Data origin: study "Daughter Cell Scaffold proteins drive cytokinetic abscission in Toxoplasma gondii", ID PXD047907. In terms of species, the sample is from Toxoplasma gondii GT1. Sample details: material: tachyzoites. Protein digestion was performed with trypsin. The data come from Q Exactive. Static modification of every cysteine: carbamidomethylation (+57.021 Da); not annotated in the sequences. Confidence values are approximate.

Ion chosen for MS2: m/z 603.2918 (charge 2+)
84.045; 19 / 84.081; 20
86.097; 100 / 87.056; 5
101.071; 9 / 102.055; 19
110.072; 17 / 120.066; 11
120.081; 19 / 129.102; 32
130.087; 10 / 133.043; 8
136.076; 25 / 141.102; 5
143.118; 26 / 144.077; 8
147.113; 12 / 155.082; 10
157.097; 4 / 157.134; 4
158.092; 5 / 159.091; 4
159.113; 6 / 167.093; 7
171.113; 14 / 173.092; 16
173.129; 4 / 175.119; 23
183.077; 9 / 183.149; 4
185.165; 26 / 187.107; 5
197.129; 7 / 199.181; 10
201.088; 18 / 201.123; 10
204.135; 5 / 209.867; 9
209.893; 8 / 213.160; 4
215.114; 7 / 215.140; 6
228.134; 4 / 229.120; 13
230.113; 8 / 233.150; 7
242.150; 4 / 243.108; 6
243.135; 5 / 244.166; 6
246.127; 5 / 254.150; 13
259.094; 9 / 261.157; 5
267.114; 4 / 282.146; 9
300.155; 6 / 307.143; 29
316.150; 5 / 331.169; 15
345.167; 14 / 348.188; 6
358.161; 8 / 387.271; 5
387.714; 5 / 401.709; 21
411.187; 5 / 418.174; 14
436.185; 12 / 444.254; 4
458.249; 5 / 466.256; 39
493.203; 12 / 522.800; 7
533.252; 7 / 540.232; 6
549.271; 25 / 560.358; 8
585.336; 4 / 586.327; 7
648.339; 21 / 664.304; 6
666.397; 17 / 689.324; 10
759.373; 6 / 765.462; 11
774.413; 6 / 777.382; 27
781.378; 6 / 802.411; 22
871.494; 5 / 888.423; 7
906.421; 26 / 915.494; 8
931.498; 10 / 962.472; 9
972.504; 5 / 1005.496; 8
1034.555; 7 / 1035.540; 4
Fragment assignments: 147.113 y1, 307.143 y2, 436.185 y3, 549.271 y4, 648.339 y5, 777.382 y6, 906.421 y7, 1005.496 y8, 201.088 b2, 300.155 b3, 129.102 y1-H2O, 130.087 y1-NH3, 418.174 y3-H2O, 759.373 y6-H2O, 888.423 y7-H2O, 183.077 b2-H2O, 282.146 b3-H2O, 411.187 b4-H2O, 540.232 b5-H2O, 102.055 a1, 173.092 a2, 358.161 int(VEE), 84.045 imm(E-H2O), 84.081 imm(K-NH3), 86.097 imm(L/I), 133.043 imm(C(cam))
Interpretation: EAVEEVLECK
Certainty: almost certain
Also possible: -
Mods: only the fixed ones | Chemical formula: C50H84N12O20S | Precursor error: +3.7 ppm | Matched intensity: 41% | From protein: N-acetylgalactosaminide beta-1,3-galactosyltransferase (TGGT1_239752, S7URT9)